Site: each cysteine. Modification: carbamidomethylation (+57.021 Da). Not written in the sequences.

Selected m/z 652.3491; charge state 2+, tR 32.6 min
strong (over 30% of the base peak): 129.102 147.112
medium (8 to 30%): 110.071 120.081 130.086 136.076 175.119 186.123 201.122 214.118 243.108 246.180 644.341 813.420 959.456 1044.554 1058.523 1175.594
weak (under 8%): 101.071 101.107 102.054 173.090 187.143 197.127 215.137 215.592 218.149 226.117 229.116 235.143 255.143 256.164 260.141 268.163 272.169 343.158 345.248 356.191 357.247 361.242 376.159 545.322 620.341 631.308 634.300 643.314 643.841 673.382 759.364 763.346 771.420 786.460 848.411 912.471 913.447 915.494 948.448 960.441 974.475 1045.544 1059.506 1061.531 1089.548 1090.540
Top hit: KMEELQAEVVK
P(correct): 99%
PTMs: none
Molecular formula: C56H98N14O19S
Monoisotopic mass: 1302.6853 Da
Backbone bonds with an ion: 8 of 10
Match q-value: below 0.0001
Order taken from the database: A7-E8
Peak labels: imm(Q) (101.071), a1 (101.107), imm(E) (102.054), y1-H2O (129.102), y1-NH3 (130.086), y1 (147.112), y2 (246.180), b2 (260.141), y3 (345.248), y5 (545.322), b5 (631.308), parent-NH3^2+ (643.841), parent-NH3^2+ isotope (644.341), y6 (673.382), b6 (759.364), y7 (786.460), b8 (959.456), y9 (1044.554), b9 (1058.523), y10 (1175.594)

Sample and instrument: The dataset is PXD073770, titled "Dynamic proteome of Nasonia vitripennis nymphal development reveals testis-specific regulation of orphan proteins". Organism of origin: Nasonia vitripennis. Protein digestion was performed with trypsin. The mass spectrometer used for acquisition was Q Exactive HF.